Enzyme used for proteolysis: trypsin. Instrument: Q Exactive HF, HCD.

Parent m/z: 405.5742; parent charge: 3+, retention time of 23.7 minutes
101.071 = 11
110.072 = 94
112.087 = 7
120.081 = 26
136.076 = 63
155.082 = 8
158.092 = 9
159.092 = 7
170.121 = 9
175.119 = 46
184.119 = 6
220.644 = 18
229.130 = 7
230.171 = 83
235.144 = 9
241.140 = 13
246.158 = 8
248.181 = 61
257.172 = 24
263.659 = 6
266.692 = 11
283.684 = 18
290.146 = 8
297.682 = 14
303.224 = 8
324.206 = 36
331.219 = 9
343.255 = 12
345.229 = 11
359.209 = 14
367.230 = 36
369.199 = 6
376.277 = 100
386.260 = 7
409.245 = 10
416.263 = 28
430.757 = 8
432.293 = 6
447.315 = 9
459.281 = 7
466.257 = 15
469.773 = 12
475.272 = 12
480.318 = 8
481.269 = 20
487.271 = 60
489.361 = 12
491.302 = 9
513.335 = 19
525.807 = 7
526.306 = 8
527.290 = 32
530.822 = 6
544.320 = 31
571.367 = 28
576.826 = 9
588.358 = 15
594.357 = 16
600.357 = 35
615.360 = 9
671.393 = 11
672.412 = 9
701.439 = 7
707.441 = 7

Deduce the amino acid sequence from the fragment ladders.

From precursor m/z 405.5742 and charge 3+, the neutral mass comes to 1213.701 Da.

The y series is read from the C-terminus and starts from water plus a proton (19.018):
y1 175.119: +156.101 = R
y2 246.158: +71.039 = A
y3 345.229: +99.071 = V
y4 416.263: +71.034 = A
y5 544.320: +128.057 = Q
y6 615.360: +71.040 = A
From the last y ion up to MH+: 599.35 = a gap, not read here

Reading the b ions from the N-terminus, with a proton (1.007) as the start:
b1 359.209: +358.202 = E with the terminal +229.16
b2 487.271: +128.062 = Q
b3 600.357: +113.086 = L/I
b4 671.393: +71.036 = A

We match the spectrum to (tmt)-EQLAQAVAR, calculated mass 1213.698 Da. The ladders do not distinguish L from I.

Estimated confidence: confident, 99%
Peak labels: [(175.119, "y1"), (246.158, "y2"), (345.229, "y3"), (416.263, "y4"), (544.320, "y5"), (615.360, "y6"), (359.209, "b1"), (487.271, "b2"), (600.357, "b3"), (671.393, "b4"), (158.092, "y1-17"), (229.130, "y2-17"), (527.290, "y5-17"), (331.219, "a1"), (459.281, "a2"), (101.071, "imm Q"), (112.087, "imm R-17"), (230.171, "tag ion")]